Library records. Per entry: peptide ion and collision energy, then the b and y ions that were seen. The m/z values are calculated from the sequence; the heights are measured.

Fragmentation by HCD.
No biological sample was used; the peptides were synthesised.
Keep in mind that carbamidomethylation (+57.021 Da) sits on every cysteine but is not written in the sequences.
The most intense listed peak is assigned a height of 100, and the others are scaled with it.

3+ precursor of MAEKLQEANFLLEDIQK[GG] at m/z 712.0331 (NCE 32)
261.156 | 100 y1; 859.452 | 57 y6; 389.214 | 53 y2; 581.782 | 48 b10(2+); 1015.488 | 46 b9; 508.247 | 32 b9(2+); 746.368 | 31 y5; 1162.556 | 25 b10; 502.298 | 23 y3; 901.445 | 23 b8;
617.325 | 22 y4; 203.085 | 19 b2; 972.536 | 19 y7; 701.365 | 18 b6; 830.408 | 17 b7; 573.307 | 14 b5; 332.127 | 10 b3; 415.707 | 10 b7(2+); 451.226 | 10 b8(2+); 1275.640 | 9 b11;
460.222 | 8 b4; 1119.604 | 7 y8; 638.324 | 5 b11(2+); 1233.647 | 3 y9; 560.306 | 2 y8(2+)

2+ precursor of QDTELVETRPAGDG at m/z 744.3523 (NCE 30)
901.437 | 100 y9; 802.369 | 99 y8; 244.093 | 74 b2; 1014.521 | 70 y10; 673.326 | 53 y7; 1143.564 | 42 y11; 345.140 | 35 b3; 1244.612 | 34 y12; 416.178 | 31 y5; 572.279 | 31 y6;
474.183 | 21 b4; 587.267 | 16 b5; 1072.527 | 14 b9

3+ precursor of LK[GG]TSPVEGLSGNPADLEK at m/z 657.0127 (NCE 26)
930.453 | 100 y9; 926.494 | 81 b8; 843.421 | 67 y8; 672.356 | 58 y6; 463.751 | 27 b8(2+); 740.430 | 27 b6; 786.399 | 19 y7; 869.473 | 18 b7; 1100.558 | 18 y11; 563.809 | 17 b10(2+);
520.293 | 13 b9(2+); 321.184 | 11 b5(2+); 1039.578 | 11 b9; 544.309 | 10 b4; 435.240 | 9 b7(2+); 336.682 | 7 y6(2+); 1229.601 | 7 y12; 147.113 | 6 y1; 356.229 | 6 b2; 1043.537 | 6 y10;
276.155 | 5 y2; 389.239 | 5 y3; 504.266 | 5 y4; 522.272 | 5 y10(2+); 465.730 | 4 y9(2+); 641.362 | 4 b5; 370.719 | 3 b6(2+); 393.703 | 3 y7(2+); 550.783 | 3 y11(2+); 575.304 | 3 y5;
615.304 | 3 y12(2+); 649.341 | 3 b12(2+); 457.277 | 2 b3; 713.365 | 2 y14(2+); 790.899 | 2 b15(2+); 807.404 | 2 y16(2+); 1297.675 | 2 b12

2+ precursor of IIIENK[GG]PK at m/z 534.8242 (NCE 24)
842.473 | 100 y6; 227.175 | 42 b2; 729.389 | 25 y5; 421.740 | 19 y6(2+); 600.346 | 12 y4; 478.282 | 7 y7(2+); 955.557 | 7 y7; 244.166 | 5 y2; 340.259 | 5 b3; 486.303 | 3 y3;
147.113 | 2 y1; 469.302 | 2 b4

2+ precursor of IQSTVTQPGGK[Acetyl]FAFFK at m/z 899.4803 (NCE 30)
1040.556 | 100 y9; 242.150 | 35 b2; 1269.663 | 27 y11; 329.182 | 11 b3; 659.355 | 10 y5; 1556.811 | 10 y14; 512.287 | 9 y4; 294.181 | 8 y2; 441.250 | 6 y3; 1368.731 | 6 y12;
430.230 | 5 b4; 943.504 | 5 y8; 1168.615 | 5 y10; 758.404 | 4 b7; 886.482 | 4 y7; 1469.779 | 4 y13; 147.113 | 3 y1; 630.346 | 3 b6; 829.461 | 3 y6; 520.782 | 2 y9(2+);
912.479 | 2 b9

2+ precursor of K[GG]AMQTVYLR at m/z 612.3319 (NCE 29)
910.482 | 100 y7; 981.519 | 45 y8; 779.441 | 38 y6; 651.382 | 31 y5; 314.182 | 21 b2; 451.266 | 21 y3; 445.223 | 18 b3; 175.119 | 13 y1; 550.335 | 12 y4; 288.203 | 8 y2;
573.281 | 5 b4; 773.397 | 5 b6; 674.329 | 3 b5; 936.461 | 3 b7; 1049.545 | 2 b8

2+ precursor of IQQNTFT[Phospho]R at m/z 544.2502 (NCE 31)
242.150 | 100 b2; 175.119 | 39 y1; 718.292 | 30 y5; 370.208 | 13 b3; 604.249 | 12 y4; 846.351 | 9 y6; 487.708 | 6 y7(2+); 503.201 | 6 y3; 356.133 | 5 y2

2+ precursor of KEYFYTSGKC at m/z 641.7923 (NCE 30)
179.048 | 100 y1; 1025.440 | 60 y8; 552.245 | 56 y5; 715.308 | 52 y6; 451.197 | 44 y4; 862.376 | 38 y7; 1154.482 | 38 y9; 421.208 | 33 b3; 364.165 | 31 y3; 307.143 | 27 y2;
258.145 | 25 b2; 568.277 | 25 b4; 731.340 | 21 b5; 1104.536 | 21 b9; 976.441 | 17 b8; 832.388 | 12 b6; 919.420 | 12 b7; 552.772 | 2 b9(2+)